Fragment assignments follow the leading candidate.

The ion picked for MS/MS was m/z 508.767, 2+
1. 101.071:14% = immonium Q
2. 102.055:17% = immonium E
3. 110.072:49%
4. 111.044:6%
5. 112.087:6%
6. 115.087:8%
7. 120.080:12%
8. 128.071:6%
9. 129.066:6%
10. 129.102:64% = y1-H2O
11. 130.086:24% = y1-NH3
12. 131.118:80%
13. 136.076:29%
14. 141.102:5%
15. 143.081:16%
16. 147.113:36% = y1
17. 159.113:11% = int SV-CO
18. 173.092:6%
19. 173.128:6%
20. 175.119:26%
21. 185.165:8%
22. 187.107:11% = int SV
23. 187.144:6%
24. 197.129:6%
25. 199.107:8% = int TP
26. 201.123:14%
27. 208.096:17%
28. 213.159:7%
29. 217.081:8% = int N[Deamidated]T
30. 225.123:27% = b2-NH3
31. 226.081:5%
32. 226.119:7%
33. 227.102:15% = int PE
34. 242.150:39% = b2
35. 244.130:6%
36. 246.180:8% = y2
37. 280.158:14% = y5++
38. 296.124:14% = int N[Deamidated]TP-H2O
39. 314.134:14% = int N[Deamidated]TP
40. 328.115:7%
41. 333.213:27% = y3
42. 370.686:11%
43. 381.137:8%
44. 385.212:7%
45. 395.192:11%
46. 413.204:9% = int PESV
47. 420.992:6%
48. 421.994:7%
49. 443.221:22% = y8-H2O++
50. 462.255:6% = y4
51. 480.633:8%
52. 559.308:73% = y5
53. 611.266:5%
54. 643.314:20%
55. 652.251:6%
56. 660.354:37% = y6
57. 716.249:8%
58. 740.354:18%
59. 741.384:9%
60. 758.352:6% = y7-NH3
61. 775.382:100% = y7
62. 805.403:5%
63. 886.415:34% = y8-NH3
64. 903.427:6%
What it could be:
1) LQN[Deamidated]TPESVK	99%
Chemical formula: C43H73N11O17
Calculated monoisotopic mass: 1015.5186 Da
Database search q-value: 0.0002
Protein match: Protein piwi (piwi, Q9VKM1)
Precursor neutral mass: 1015.519 Da
Order not fixed by the main ion series: L1-Q2

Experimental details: The sample under study is from Drosophila melanogaster. The digesting enzyme was trypsin. Fragment spectra were generated by HCD and measured on Q Exactive.